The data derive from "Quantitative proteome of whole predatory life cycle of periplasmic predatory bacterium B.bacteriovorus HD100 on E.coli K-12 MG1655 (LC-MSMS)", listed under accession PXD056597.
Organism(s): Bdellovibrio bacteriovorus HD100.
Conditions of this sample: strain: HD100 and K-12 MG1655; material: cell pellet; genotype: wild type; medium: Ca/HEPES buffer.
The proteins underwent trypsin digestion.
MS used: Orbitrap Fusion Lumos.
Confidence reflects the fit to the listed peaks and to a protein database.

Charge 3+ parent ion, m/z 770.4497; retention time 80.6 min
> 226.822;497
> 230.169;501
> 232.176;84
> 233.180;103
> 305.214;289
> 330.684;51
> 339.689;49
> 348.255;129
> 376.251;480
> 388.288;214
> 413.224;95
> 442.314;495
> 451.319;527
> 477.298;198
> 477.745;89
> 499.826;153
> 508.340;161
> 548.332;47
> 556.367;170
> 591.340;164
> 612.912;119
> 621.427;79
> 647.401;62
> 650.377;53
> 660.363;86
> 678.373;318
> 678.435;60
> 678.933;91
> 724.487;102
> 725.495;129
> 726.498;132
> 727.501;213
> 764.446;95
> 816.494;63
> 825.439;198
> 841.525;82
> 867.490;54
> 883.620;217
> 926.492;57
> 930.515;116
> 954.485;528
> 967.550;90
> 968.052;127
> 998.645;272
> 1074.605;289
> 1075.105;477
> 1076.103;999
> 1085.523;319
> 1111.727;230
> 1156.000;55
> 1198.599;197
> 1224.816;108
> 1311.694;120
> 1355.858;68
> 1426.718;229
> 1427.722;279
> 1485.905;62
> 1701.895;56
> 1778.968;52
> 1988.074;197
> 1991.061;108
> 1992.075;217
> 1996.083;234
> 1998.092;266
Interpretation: (tmtpro)-ATNSFEMLLDK(tmtpro)K(tmtpro)
Confidence in the match: likely, 75%
Also possible: (tmtpro)-ATNSFEMILDK(tmtpro)K(tmtpro) (long shot, 20%)
Fragment matches for the first candidate:
- whole tag, 305.214
- a1+, 348.255
- b1+, 376.251
- y2++, 442.314
- y1+, 451.319
- b2+, 477.298
- y3++, 499.826
- DK(tmtpro) internal, 548.332
- y4++, 556.367
- b3+, 591.340
- y5++, 612.912
- a4+, 650.377
- b4-H2O+, 660.363
- b4+, 678.373
- y6++, 678.435
- y6++ isotope, 678.933
- prec-H2O+++, 764.446
- y8++, 816.494
- b5+, 825.439
- y2+, 883.620
- a6+, 926.492
- b6+, 954.485
- y11++, 967.550
- y11++ isotope, 968.052
- y3+, 998.645
- b7+, 1085.523
- y4+, 1111.727
- b8+, 1198.599
- y5+, 1224.816
- b9+, 1311.694
- y6+, 1355.858
- b10+, 1426.718
- b10+ isotope, 1427.722